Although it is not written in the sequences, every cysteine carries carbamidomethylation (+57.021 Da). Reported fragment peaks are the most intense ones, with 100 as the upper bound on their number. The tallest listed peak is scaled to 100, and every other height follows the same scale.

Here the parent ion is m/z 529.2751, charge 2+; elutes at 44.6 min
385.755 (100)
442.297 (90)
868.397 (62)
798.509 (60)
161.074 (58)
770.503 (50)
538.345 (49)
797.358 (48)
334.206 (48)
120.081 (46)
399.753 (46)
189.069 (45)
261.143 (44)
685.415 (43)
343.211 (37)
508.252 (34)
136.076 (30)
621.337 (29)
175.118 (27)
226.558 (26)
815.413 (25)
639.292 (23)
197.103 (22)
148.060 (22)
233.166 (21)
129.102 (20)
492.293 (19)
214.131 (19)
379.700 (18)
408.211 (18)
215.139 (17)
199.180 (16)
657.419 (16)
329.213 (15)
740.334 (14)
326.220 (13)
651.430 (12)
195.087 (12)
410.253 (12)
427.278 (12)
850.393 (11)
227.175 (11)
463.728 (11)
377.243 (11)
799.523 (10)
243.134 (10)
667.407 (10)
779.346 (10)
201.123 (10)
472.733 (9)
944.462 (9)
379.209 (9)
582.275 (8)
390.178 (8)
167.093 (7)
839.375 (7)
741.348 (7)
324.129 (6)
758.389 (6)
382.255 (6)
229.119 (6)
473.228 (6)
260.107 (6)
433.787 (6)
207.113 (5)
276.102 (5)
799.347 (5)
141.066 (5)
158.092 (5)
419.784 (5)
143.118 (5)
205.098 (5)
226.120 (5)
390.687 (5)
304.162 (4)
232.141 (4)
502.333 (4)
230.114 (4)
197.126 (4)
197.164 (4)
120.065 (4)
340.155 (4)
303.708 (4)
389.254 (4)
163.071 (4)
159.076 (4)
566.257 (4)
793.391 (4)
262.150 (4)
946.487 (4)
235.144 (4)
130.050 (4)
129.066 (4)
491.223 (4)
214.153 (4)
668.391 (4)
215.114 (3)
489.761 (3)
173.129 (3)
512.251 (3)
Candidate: LEGHELFGR
Reliability: confident, 99%
PTMs: none
Matched intensity: 17%
Taxon: Fervidobacterium changbaicum
Precursor neutral mass: 1056.536 Da
Peptide ends: one end was not made by the enzyme
Residues the ladder does not order: none
Explained peaks:
- 120.08: F immonium
- 158.09: y1-NH3+
- 175.12: y1+
- 214.13: y2-H2O+
- 215.11: y2-NH3+
- 215.14: a2+
- 232.14: y2+
- 243.13: b2+
- 379.21: y3+
- 379.70: y6++
- 408.21: y7++
- 463.73: y8-H2O++
- 472.73: y8++
- 492.29: y4+
- 566.26: b5+
- 621.34: y5+
- 758.39: y6+
- 815.41: y7+
- 944.46: y8+

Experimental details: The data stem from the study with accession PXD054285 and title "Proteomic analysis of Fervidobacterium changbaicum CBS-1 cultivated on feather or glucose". Taxonomy: Fervidobacterium changbaicum. Sample conditions: strain: CBS-1; genome: CP026721. Proteolysis: trypsin. The instrument used was Orbitrap Exploris 480.